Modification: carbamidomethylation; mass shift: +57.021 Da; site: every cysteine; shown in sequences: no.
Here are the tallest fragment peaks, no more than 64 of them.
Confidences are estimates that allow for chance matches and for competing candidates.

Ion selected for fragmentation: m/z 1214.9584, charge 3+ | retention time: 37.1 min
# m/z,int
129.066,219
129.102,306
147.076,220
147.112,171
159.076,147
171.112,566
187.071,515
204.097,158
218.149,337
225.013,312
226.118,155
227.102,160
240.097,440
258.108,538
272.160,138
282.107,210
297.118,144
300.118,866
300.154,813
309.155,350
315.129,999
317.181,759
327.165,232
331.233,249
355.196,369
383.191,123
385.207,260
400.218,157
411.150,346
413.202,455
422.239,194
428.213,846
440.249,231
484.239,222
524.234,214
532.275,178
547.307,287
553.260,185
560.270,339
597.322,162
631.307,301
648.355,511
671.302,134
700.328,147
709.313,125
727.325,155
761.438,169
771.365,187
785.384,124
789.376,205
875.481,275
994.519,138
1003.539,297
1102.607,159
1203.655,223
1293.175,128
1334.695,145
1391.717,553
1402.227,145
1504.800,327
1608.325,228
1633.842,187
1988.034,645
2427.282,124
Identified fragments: 129.066 internal AG | 129.102 y1-H2O | 147.112 y1 | 159.076 internal AS | 171.112 b2 | 187.071 internal GE | 218.149 y2 | 226.118 internal QP | 227.102 internal PE | 240.097 internal EQ-H2O | 258.108 internal EQ | 272.160 a3 | 282.107 internal PSD-H2O | 297.118 internal GEQ-H2O | 300.118 internal PSD | 300.154 b3 | 315.129 internal GEQ | 327.165 internal ASAP | 331.233 y3 | 355.196 internal PEK | 400.218 a4 | 413.202 internal PSDL | 428.213 b4 | 440.249 internal PAGTL | 484.239 internal PEKE | 547.307 y5 | 560.270 internal PSDLF | 597.322 internal PEKEL | 631.307 internal PSDLFA | 648.355 y6 | 709.313 b7-H2O | 727.325 b7 | 761.438 y7 | 875.481 y8 | 994.519 y18²⁺ | 1003.539 y9 | 1102.607 y10 | 1203.655 y11 | 1293.175 y25²⁺ | 1334.695 y12 | 1391.717 y13 | 1402.227 y27²⁺ | 1504.800 y14 | 1608.325 y31²⁺ | 1633.842 y15 | 1988.034 y18 | 2427.282 y23
Hits:
1) IGEQPSDLFASAPAGTLPEKELGMTVQNITSEIAK (high, 99%)
Precursor error: +1.0 ppm | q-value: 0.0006 | Protein match: Probable periplasmic serine endoprotease DegP-like (degP, Q1Q2D9) | Residues the ladder does not order: I1-G2, P5-D7, F9-A10, S11-A12, P13-L17, P18-K20, S31-E32

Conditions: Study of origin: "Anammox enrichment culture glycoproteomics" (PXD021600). The study's record names Candidatus Kuenenia stuttgartensis and Candidatus Brocadia sapporoensis. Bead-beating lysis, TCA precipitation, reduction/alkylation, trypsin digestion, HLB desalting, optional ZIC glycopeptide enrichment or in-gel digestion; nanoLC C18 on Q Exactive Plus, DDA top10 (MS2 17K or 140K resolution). Experimental condition: material: enrichment culture biomass. Digested with trypsin. Spectra were acquired by HCD fragmentation.